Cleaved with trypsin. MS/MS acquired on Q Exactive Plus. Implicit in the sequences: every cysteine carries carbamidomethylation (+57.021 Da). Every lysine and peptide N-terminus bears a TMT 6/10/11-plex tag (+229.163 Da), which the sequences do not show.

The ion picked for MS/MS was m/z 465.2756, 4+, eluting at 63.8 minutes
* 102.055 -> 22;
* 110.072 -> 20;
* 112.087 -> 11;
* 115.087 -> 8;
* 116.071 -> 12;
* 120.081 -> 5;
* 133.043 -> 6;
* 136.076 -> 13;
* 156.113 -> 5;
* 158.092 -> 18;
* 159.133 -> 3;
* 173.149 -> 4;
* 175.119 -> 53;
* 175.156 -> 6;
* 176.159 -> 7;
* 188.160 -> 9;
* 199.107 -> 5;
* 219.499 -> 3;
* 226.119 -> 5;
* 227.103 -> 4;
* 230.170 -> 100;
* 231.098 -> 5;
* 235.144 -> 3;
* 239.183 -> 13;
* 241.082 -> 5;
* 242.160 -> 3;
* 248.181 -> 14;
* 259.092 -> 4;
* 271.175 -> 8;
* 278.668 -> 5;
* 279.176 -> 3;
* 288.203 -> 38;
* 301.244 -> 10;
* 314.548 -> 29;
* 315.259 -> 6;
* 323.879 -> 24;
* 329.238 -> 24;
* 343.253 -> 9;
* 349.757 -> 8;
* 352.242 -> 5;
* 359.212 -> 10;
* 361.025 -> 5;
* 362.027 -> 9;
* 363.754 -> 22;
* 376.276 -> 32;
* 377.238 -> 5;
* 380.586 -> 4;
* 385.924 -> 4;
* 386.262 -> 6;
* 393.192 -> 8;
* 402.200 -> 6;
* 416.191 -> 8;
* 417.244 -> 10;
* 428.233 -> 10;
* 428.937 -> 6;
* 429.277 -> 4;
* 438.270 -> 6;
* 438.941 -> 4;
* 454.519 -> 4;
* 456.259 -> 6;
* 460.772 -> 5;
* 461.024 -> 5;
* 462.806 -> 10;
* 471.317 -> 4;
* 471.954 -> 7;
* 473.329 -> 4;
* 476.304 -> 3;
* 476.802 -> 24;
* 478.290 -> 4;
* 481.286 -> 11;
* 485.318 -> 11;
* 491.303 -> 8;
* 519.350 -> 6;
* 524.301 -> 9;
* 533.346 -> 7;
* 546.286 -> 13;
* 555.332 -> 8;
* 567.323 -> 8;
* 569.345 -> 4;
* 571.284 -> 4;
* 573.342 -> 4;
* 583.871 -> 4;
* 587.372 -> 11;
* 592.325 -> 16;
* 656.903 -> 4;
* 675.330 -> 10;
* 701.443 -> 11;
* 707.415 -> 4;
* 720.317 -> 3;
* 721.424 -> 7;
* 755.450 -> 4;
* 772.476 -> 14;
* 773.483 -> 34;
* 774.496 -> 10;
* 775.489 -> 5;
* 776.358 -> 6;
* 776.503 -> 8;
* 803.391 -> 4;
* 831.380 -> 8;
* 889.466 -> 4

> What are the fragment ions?
- y1 +R, 175.119
- y2 +L, 288.203
- y3 +E, 417.244
- y4 +E, 546.286
- y5 +E, 675.330
- y7 +LT, 889.466
- b4++, 485.318
- b4+++, 323.879
- b7++ +LTE, 656.903
- b7+++, 438.270
- b8++ +E, 721.424
- b8+++, 481.286
- b9+++ +E, 524.301
- y1-NH3, 158.092
- y2-NH3, 271.175
- b2-NH3++, 363.754
- b4-NH3++, 476.802
- b5-NH3++, 533.346
- b6-NH3++, 583.871
- precursor-H2O++++, 460.772
- precursor-NH3++++, 461.024
- imm E, 102.055
- imm R-NH3, 112.087
- whole tag, 230.170

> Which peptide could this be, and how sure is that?
RKPELTEEELR [probable]